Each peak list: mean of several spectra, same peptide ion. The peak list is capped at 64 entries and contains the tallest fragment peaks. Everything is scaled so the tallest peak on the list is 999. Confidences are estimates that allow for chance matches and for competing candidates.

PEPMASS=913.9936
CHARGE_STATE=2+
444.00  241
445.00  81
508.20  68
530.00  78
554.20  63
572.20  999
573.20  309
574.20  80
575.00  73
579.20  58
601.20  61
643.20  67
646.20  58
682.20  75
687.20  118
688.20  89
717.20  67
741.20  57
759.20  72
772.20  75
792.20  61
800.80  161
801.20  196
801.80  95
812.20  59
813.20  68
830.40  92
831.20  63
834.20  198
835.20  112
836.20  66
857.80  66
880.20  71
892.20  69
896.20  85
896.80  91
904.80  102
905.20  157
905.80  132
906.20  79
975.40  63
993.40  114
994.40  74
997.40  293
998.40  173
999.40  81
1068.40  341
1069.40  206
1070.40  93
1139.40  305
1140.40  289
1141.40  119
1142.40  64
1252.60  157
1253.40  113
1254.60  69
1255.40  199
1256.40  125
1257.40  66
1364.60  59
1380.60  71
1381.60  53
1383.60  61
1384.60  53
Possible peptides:
1. LLGYQLAAYFDKPTAR, probability 0.99
Monoisotopic mass: 1825.9727 Da; Share of listed intensity explained: 67%; Bonds covered: 11 of 15
Peaks accounted for:
- 444.00: y4
- 445.00: y4 isotope
- 554.20: y5-H2O
- 572.20: y5
- 573.20: y5 isotope
- 687.20: y6
- 688.20: b6
- 741.20: b7-H2O
- 759.20: b7
- 772.20: y13(2+)
- 801.20: y14(2+)
- 813.20: b8-NH3
- 830.40: b8
- 834.20: y7
- 835.20: y7 isotope
- 904.80: precursor-H2O(2+)
- 905.80: precursor-NH3(2+)
- 975.40: b9-H2O
- 993.40: b9
- 994.40: b9 isotope
- 997.40: y8
- 998.40: y8 isotope
- 1068.40: y9
- 1069.40: y9 isotope
- 1139.40: y10
- 1252.60: y11
- 1253.40: y11 isotope
- 1255.40: b11
- 1256.40: b11 isotope
- 1380.60: y12
- 1381.60: y12 isotope
- 1383.60: b12
- 1384.60: b12 isotope

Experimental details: Sample from Danio rerio. MS2 fragmentation method: CID. MS2 resolution: low (0.5 m/z tolerance).